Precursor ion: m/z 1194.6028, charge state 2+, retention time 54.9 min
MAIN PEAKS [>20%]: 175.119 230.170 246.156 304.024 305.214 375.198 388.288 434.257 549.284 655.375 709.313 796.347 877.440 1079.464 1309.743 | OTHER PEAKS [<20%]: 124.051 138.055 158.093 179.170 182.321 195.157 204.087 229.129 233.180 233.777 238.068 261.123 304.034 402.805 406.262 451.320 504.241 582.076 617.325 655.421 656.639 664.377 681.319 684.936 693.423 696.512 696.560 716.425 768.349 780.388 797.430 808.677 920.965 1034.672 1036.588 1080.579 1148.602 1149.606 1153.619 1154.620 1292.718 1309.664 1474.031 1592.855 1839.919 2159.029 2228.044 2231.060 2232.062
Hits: {"(tmtpro)-EDC(cam)SPADK(tmtpro)PYIEEAR": "99%"}
Molecular formula: C90[13C]14H164N22[15N]4O35S
Explained intensity: 62%
Backbone bonds with an ion: 12 of 14
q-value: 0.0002
Protein's organism: Rattus norvegicus
Marked peaks:
158.093,y1-NH3
175.119,y1
229.129,y2-NH3
246.156,y2
261.123,internal PY
305.214,tag ion
375.198,y3
406.262,a1
434.257,b1
504.241,y4
549.284,b2
617.325,y5
655.375,y8²⁺
681.319,a3
693.423,internal K(tmtpro)PY
709.313,b3
716.425,internal PADK(tmtpro)
768.349,a4
780.388,y6
796.347,b4
877.440,y7
1079.464,b7
1292.718,y8-NH3
1309.743,y8
1592.855,y11
1839.919,y13

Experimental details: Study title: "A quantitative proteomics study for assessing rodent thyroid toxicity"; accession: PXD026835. The sample was obtained from Rattus norvegicus. The sample: strain: Wistar (RjHan:WI), male; material: liver; fraction: 2. The proteins were cleaved with trypsin. Precursors were fragmented using HCD; instrument: Q Exactive HF.